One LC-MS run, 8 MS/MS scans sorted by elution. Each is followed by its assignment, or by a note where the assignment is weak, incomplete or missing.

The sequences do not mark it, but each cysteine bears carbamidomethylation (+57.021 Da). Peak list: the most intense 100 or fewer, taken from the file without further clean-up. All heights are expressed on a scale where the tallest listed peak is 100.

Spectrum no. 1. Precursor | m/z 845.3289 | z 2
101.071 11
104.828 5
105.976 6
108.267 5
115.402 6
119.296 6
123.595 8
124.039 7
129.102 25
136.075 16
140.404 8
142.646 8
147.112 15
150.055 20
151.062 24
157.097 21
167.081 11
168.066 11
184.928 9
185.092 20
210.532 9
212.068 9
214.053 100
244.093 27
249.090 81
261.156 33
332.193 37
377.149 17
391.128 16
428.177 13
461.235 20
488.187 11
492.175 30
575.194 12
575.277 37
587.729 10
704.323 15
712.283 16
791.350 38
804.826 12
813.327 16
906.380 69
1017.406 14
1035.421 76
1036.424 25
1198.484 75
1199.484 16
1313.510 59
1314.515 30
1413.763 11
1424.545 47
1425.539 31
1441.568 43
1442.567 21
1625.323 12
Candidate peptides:
#1 TM(+15.99)QDYEDSENEANK (99%)
PTMs: oxidation on M2; Matched intensity: 74%; Bonds covered: 12 of 13; Measured neutral mass: 1688.643 Da; Order not shown by the fragments: T1-M2
What each peak is: {"101.071": "Q immonium", "129.102": "y1-H2O", "136.075": "Y immonium", "147.112": "y1", "185.092": "b2-CH4SO", "244.093": "internal-QD", "249.090": "b2", "261.156": "y2", "332.193": "y3", "377.149": "b3", "391.128": "internal-M(+15.99)QD", "428.177": "b4-CH4SO", "461.235": "y4", "492.175": "b4", "575.277": "y5", "704.323": "y6", "712.283": "y12-H2O(2+)", "791.350": "y7", "813.327": "prec-CH4SO(2+)", "906.380": "y8", "1017.406": "y9-H2O", "1035.421": "y9", "1036.424": "y9+i", "1198.484": "y10", "1199.484": "y10+i", "1313.510": "y11", "1314.515": "y11+i", "1424.545": "y12-NH3", "1425.539": "y12-NH3+i", "1441.568": "y12", "1442.567": "y12+i"}

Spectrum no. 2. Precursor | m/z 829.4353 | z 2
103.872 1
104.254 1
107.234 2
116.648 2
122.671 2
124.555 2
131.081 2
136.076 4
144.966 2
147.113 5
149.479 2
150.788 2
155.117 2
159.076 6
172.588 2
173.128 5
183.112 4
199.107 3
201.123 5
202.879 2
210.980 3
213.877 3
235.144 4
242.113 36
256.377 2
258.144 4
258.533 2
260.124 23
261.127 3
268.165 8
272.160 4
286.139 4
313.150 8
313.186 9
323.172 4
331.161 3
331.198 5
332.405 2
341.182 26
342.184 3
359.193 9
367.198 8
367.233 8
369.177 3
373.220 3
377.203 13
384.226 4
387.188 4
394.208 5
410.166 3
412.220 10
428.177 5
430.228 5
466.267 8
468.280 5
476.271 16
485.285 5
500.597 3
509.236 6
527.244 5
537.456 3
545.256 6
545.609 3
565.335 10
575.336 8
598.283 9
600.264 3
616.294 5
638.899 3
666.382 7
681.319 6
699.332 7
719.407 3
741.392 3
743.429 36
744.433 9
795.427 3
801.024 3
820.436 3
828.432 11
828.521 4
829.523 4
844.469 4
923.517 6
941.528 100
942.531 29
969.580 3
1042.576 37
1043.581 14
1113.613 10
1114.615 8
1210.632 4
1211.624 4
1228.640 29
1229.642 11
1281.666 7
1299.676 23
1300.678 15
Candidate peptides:
#1 SATVADATPTPAVVTEK (99%)
PTMs: none; Matched intensity: 80%; Bonds covered: 13 of 16; Measured neutral mass: 1656.856 Da; Order not shown by the fragments: S1-A2, P11-A12, T15-E16
What each peak is: {"131.081": "a2", "147.113": "y1", "159.076": "b2", "173.128": "internal-TV-CO", "183.112": "internal-TV-H2O", "199.107": "internal-TP", "201.123": "internal-TV", "242.113": "b3-H2O", "258.144": "y2-H2O", "260.124": "b3", "261.127": "b3+i", "268.165": "internal-PAV", "272.160": "internal-ATV", "286.139": "internal-VAD", "331.198": "a4", "341.182": "b4-H2O", "342.184": "b4-H2O+i", "359.193": "b4", "367.198": "internal-PTPA", "367.233": "internal-PAVV", "377.203": "y3", "387.188": "internal-TVAD", "412.220": "b5-H2O", "430.228": "b5", "466.267": "internal-PTPAV", "468.280": "internal-PAVVT", "476.271": "y4", "527.244": "b6-H2O", "545.256": "b6", "565.335": "internal-PTPAVV", "575.336": "y5", "598.283": "b7-H2O", "616.294": "b7", "699.332": "b8-H2O", "741.392": "y15-H2O(2+)", "743.429": "y7", "744.433": "y7+i", "820.436": "prec-H2O(2+)", "844.469": "y8", "923.517": "y9-H2O", "941.528": "y9", "942.531": "y9+i", "1042.576": "y10", "1043.581": "y10+i", "1113.613": "y11", "1114.615": "y11+i", "1210.632": "y12-H2O", "1211.624": "y12-NH3", "1228.640": "y12", "1229.642": "y12+i", "1281.666": "b14", "1299.676": "y13", "1300.678": "y13+i"}

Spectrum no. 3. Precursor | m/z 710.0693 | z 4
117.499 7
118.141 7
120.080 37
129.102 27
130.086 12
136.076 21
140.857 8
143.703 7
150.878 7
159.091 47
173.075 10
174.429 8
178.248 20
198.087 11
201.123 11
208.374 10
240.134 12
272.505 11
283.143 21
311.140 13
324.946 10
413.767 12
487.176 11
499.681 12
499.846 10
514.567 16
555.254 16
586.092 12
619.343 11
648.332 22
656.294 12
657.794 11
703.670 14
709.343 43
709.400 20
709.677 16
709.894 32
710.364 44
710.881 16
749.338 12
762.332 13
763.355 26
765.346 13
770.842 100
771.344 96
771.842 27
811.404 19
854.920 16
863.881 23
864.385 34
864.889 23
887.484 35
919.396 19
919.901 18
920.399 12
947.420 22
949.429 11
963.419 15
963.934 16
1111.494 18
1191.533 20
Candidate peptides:
#1 EKYGTADFAQWPDHNQWDESERK (90%)
PTMs: none; Matched intensity: 53%; Bonds covered: 8 of 22; Measured neutral mass: 2836.248 Da; Order not shown by the fragments: E1-D7, A9-Q10, P12-H14, N15-Q16, E19-K23
What each peak is: {"120.080": "F immonium", "129.102": "y1-H2O", "130.086": "y1-NH3", "136.076": "Y immonium", "159.091": "W immonium", "240.134": "b2-H2O", "648.332": "y5", "656.294": "y10-NH3(2+)", "762.332": "y12-NH3(2+)", "763.355": "y6", "765.346": "b7", "770.842": "y12(2+)", "771.344": "y12(2+)+i", "771.842": "y12(2+)+2i", "863.881": "y13(2+)", "864.385": "y13(2+)+i", "864.889": "y13(2+)+2i", "919.396": "y14-NH3(2+)", "919.901": "y14-NH3(2+)+i", "920.399": "y14-NH3(2+)+2i", "949.429": "y7", "963.419": "y15(2+)", "1111.494": "b10", "1191.533": "y9"}

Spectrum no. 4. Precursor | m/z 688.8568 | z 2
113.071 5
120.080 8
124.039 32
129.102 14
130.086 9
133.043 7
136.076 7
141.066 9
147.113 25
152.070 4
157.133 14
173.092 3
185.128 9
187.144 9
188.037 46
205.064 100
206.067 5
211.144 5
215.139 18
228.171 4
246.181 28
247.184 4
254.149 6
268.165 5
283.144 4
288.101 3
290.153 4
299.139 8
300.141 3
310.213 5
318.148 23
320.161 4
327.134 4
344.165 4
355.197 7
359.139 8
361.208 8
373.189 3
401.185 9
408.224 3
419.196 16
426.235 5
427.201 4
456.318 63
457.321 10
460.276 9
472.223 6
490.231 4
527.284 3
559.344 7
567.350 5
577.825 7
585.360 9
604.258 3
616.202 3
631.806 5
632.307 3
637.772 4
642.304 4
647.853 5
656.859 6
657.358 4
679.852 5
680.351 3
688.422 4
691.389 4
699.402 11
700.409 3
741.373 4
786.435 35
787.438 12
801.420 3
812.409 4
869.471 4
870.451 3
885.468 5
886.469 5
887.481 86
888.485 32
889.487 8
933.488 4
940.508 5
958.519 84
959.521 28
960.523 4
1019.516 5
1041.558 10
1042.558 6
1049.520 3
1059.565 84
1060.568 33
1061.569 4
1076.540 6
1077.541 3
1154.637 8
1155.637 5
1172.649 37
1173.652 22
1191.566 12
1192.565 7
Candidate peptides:
#1 GM(+15.99)LTATSNEPIVK (99%)
PTMs: oxidation on M2; Matched intensity: 76%; Bonds covered: 10 of 12; Measured neutral mass: 1375.699 Da; Order not shown by the fragments: G1-M2, P10-I11
What each peak is: {"129.102": "y1-H2O", "130.086": "y1-NH3", "141.066": "b2-CH4SO", "147.113": "y1", "173.092": "internal-TA", "187.144": "internal-LT-CO", "205.064": "b2", "206.067": "b2+i", "211.144": "internal-PI", "215.139": "internal-LT", "228.171": "y2-H2O", "246.181": "y2", "247.184": "y2+i", "254.149": "b3-CH4SO", "290.153": "a3", "310.213": "internal-PIV", "318.148": "b3", "355.197": "b4-CH4SO", "401.185": "b4-H2O", "419.196": "b4", "426.235": "b5-CH4SO", "456.318": "y4", "457.321": "y4+i", "472.223": "b5-H2O", "490.231": "b5", "527.284": "b6-CH4SO", "567.350": "y5-H2O", "577.825": "y11-H2O(2+)", "585.360": "y5", "656.859": "prec-CH4SO(2+)", "657.358": "prec-CH4SO(2+)+i", "679.852": "prec-H2O(2+)", "680.351": "prec-H2O(2+)+i", "699.402": "y6", "700.409": "y6+i", "786.435": "y7", "787.438": "y7+i", "869.471": "y8-H2O", "870.451": "y8-NH3", "887.481": "y8", "888.485": "y8+i", "889.487": "y8+2i", "940.508": "y9-H2O", "958.519": "y9", "959.521": "y9+i", "960.523": "y9+2i", "1041.558": "y10-H2O", "1042.558": "y10-H2O+i", "1059.565": "y10", "1060.568": "y10+i", "1061.569": "y10+2i", "1154.637": "y11-H2O", "1155.637": "y11-H2O+i", "1172.649": "y11", "1173.652": "y11+i"}

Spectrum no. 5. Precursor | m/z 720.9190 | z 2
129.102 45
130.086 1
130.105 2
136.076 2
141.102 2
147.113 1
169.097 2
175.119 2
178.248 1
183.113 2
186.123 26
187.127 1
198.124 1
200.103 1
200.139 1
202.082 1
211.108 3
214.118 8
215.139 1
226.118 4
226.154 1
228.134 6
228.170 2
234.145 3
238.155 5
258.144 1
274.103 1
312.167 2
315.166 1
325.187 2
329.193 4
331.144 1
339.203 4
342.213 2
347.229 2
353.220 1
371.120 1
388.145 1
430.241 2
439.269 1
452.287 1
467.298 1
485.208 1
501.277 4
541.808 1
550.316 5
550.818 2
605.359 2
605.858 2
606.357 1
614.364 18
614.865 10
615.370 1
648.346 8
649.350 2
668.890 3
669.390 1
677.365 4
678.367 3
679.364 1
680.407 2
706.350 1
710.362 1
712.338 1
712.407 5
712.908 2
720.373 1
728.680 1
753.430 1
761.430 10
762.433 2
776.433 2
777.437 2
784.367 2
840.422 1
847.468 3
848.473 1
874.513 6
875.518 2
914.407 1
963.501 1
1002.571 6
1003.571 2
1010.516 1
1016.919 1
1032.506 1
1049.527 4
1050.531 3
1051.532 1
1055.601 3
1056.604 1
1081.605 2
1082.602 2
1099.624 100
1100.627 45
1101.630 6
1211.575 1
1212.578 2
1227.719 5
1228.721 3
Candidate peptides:
#1 NVKPQILFATPGR (99%)
PTMs: none; Matched intensity: 69%; Bonds covered: 10 of 12; Measured neutral mass: 1439.823 Da; Order not shown by the fragments: N1-V2, P11-G12
What each peak is: {"175.119": "y1", "186.123": "a2", "187.127": "a2+i", "198.124": "internal-PQ-CO", "214.118": "b2", "226.118": "internal-PQ", "226.154": "internal-KP", "228.170": "internal-VK", "312.167": "y3-NH3", "325.187": "b3-NH3", "329.193": "y3", "339.203": "internal-PQI", "342.213": "b3", "430.241": "y4", "439.269": "b4", "452.287": "internal-PQIL", "467.298": "internal-KPQI", "501.277": "y5", "541.808": "y10-NH3(2+)", "550.316": "y10(2+)", "550.818": "y10(2+)+i", "614.364": "y11(2+)", "614.865": "y11(2+)+i", "615.370": "y11(2+)+2i", "648.346": "y6", "649.350": "y6+i", "680.407": "b6", "712.407": "prec-NH3(2+)", "712.908": "prec-NH3(2+)+i", "761.430": "y7", "762.433": "y7+i", "874.513": "y8", "875.518": "y8+i", "1002.571": "y9", "1003.571": "y9+i", "1081.605": "y10-H2O", "1082.602": "y10-H2O+i", "1099.624": "y10", "1100.627": "y10+i", "1101.630": "y10+2i", "1227.719": "y11", "1228.721": "y11+i"}

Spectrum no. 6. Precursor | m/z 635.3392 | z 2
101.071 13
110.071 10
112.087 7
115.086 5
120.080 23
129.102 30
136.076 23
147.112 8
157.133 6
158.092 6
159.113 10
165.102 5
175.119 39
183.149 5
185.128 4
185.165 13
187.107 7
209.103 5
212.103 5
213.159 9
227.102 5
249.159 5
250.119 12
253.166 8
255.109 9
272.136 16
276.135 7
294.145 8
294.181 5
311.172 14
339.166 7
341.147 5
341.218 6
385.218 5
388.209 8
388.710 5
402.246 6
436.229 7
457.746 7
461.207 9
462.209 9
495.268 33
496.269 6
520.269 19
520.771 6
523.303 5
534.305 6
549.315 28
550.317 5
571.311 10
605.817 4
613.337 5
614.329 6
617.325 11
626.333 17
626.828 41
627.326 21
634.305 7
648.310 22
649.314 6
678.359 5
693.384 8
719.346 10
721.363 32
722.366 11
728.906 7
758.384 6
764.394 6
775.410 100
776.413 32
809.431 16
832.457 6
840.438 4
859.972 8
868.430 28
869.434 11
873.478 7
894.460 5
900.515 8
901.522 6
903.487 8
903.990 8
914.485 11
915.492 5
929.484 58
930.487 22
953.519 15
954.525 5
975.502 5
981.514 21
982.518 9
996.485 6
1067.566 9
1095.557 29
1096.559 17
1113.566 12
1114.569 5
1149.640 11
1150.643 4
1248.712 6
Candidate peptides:
#1 (-17.03)-QNIRPEFLNR (99%)
PTMs: cyclisation to pyroglutamate on the N-terminus; Matched intensity: 54%; Bonds covered: 7 of 9; Measured neutral mass: 1268.664 Da; Order not shown by the fragments: Q1-I3
What each peak is: {"101.071": "Q immonium", "112.087": "R-NH3 immonium", "120.080": "F immonium", "158.092": "y1-NH3", "175.119": "y1", "227.102": "internal-PE", "272.136": "y2-NH3", "311.172": "a3", "339.166": "b3", "385.218": "y3-NH3", "388.209": "y6(2+)", "388.710": "y6(2+)+i", "402.246": "y3", "457.746": "y7-NH3(2+)", "495.268": "b4", "496.269": "b4+i", "549.315": "y4", "550.317": "y4+i", "571.311": "y9-NH3(2+)", "626.333": "prec-H2O(2+)", "626.828": "prec-NH3(2+)", "627.326": "prec-NH3(2+)+i", "678.359": "y5", "721.363": "b6", "722.366": "b6+i", "758.384": "y6-NH3", "775.410": "y6", "776.413": "y6+i", "840.438": "a7", "868.430": "b7", "869.434": "b7+i", "914.485": "y7-NH3", "915.492": "y7-NH3+i", "953.519": "a8", "954.525": "a8+i", "981.514": "b8", "982.518": "b8+i", "1067.566": "a9", "1095.557": "b9", "1096.559": "b9+i"}

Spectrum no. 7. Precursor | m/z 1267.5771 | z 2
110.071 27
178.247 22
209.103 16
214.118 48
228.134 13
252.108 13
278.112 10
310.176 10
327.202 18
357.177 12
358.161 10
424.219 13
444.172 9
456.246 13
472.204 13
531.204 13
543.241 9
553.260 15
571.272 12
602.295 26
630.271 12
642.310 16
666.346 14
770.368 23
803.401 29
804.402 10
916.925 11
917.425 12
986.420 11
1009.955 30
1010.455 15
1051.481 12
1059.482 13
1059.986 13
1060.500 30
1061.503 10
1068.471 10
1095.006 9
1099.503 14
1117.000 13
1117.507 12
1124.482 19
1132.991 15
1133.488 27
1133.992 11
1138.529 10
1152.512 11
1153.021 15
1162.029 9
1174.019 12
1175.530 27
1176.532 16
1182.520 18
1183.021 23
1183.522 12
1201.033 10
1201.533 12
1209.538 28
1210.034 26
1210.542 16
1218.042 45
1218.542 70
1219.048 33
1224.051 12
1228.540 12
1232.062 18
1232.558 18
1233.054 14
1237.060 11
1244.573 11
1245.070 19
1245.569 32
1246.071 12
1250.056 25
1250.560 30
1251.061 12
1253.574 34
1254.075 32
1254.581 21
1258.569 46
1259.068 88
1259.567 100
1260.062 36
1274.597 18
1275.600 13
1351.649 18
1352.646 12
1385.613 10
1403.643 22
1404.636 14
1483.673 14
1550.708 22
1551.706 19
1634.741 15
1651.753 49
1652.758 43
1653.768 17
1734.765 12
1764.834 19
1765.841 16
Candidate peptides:
#1 VNIEDAQITFEVDEQYSENYK (99%)
PTMs: none; Matched intensity: 36%; Bonds covered: 10 of 20; Measured neutral mass: 2533.140 Da; Order not shown by the fragments: I8-S17, Y20-K21
What each peak is: {"214.118": "b2", "310.176": "y2", "327.202": "b3", "357.177": "internal-NIE", "358.161": "internal-IED", "424.219": "y3", "444.172": "internal-EDAQ", "456.246": "b4", "472.204": "internal-NIED", "553.260": "y4", "571.272": "b5", "642.310": "b6", "770.368": "b7", "1152.512": "y19-NH3(2+)", "1153.021": "y19-NH3(2+)+i", "1209.538": "y20-NH3(2+)", "1210.034": "y20-NH3(2+)+i", "1210.542": "y20-NH3(2+)+2i", "1218.042": "y20(2+)", "1218.542": "y20(2+)+i", "1219.048": "y20(2+)+2i", "1258.569": "prec-H2O(2+)", "1259.068": "prec-NH3(2+)", "1259.567": "prec-NH3(2+)+i", "1260.062": "prec-NH3(2+)+2i"}

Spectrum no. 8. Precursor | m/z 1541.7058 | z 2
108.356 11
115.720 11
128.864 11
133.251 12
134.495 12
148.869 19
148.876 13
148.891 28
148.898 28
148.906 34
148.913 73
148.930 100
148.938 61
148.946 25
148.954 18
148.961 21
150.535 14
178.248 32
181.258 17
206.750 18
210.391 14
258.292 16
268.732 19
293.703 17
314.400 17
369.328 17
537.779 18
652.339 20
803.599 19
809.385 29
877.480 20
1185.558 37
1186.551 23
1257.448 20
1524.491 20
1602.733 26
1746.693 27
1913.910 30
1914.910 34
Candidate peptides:
#1 DNPTAYNYVMPTITGGTTPYTGDYVQSR (60%)
Measured neutral mass: 3081.397 Da
What each peak is: {"652.339": "y5", "1185.558": "y10", "1602.733": "y15", "1913.910": "y18", "1914.910": "y18+i"}

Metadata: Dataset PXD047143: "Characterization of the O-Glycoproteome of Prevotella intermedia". Sample organism: Prevotella intermedia ATCC 25611 = DSM 20706. The sample: strain: ATCC 25611. The enzyme used for digestion was trypsin. The mass spectrometer was Orbitrap Fusion Lumos.